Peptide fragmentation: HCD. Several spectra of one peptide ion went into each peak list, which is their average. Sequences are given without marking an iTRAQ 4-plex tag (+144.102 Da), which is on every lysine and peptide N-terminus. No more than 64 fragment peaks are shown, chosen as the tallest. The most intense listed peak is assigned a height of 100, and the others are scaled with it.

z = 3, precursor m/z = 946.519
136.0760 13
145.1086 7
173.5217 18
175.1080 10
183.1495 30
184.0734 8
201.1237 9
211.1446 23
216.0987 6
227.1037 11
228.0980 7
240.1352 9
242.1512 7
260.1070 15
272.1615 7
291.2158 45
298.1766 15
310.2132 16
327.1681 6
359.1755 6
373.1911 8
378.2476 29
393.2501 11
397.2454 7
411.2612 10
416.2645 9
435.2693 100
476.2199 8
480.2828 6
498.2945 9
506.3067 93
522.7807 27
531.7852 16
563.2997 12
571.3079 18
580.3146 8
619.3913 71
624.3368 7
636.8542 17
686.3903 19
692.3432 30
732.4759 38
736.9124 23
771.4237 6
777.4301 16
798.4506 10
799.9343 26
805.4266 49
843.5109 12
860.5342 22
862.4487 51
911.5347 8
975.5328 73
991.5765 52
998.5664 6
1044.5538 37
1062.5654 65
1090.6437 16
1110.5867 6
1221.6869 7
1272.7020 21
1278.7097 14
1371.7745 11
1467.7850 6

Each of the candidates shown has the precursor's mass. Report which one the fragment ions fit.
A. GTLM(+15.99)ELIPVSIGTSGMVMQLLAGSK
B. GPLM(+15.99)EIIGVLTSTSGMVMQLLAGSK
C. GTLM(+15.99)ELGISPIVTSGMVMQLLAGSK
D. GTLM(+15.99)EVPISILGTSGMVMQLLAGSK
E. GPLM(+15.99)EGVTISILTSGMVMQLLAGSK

C, GTLM(+15.99)ELGISPIVTSGMVMQLLAGSK.

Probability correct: 99%
Annotation: y1+ = 291.22, y2+ = 378.25, y3+ = 435.27, y4+ = 506.31, y5+ = 619.39, y6+ = 732.48, y7+ = 860.53, y8+ = 991.58, y9+ = 1090.64, y10+ = 1221.69, y11+ = 1278.71, b3+ = 416.26, b4+ = 563.30, b5+ = 692.34, b6+ = 805.43, b7+ = 862.45, b8+ = 975.53, b9+ = 1062.57, b11+ = 1272.70, b12+ = 1371.77, y7-NH3+ = 843.51, b7-CH4SO+ = 798.45, b8-CH4SO+ = 911.53, b9-CH4SO+ = 998.57, b9-H2O+ = 1044.55, a6+ = 777.43, int. PI-CO = 183.15, int. IS = 201.12, int. PI = 211.14, int. AGS = 216.10, int. QL = 242.15, int. MQ = 260.11, int. ISP = 298.18, int. PIV = 310.21, int. VMQ = 359.18, int. MQL = 373.19, int. SPIV = 397.25, int. ISPI = 411.26, int. PIVTS = 498.29, intact tag = 145.11